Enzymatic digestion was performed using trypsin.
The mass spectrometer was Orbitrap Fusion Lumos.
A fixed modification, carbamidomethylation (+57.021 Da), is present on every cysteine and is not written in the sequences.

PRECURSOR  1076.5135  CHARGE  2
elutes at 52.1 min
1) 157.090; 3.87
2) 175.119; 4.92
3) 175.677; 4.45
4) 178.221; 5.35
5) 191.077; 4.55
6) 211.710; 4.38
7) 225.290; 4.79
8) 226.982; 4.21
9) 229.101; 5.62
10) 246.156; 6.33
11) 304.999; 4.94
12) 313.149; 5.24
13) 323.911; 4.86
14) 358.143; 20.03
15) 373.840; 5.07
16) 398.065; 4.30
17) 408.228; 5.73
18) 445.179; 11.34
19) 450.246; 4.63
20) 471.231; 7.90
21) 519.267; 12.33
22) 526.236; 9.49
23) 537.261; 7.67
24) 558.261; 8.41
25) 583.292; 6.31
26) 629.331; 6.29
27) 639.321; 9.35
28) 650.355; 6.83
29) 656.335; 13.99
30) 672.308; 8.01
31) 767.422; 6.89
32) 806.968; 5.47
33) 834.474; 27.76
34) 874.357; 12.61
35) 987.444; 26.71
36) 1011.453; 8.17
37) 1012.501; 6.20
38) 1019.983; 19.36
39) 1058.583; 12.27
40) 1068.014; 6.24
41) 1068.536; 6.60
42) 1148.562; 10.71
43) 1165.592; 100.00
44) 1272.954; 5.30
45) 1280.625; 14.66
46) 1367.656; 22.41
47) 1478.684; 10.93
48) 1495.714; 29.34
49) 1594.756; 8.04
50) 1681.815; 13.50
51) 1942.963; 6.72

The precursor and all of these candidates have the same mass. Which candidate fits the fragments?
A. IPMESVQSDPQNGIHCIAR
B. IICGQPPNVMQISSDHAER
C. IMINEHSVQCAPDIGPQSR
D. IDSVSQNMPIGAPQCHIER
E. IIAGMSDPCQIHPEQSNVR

A
Matching the b and y ions to the spectrum gives 16 for A, 2 for B, 2 for C, 3 for D and 3 for E.

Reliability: 99%
Peak annotations: 175.119 = y1 +R, 246.156 = y2 +A, 519.267 = y4 +CI, 656.335 = y5 +H, 1068.536 = y9, 1165.592 = y10 +P, 583.292 = y10++, 1280.625 = y11 +D, 1367.656 = y12 +S, 1495.714 = y13 +Q, 1594.756 = y14 +V, 1681.815 = y15 +S, 1019.983 = y18++ +PME, 471.231 = b4, 558.261 = b5 +S, 987.444 = b9, 1148.562 = y10-NH3, 1011.453 = y18-NH3++, 639.321 = b6-H2O, 1478.684 = b14-H2O, 1068.014 = p-NH3++, 229.101 = internal-PM, 358.143 = internal-PME, 445.179 = internal-PMES, 672.308 = internal-PMESVQ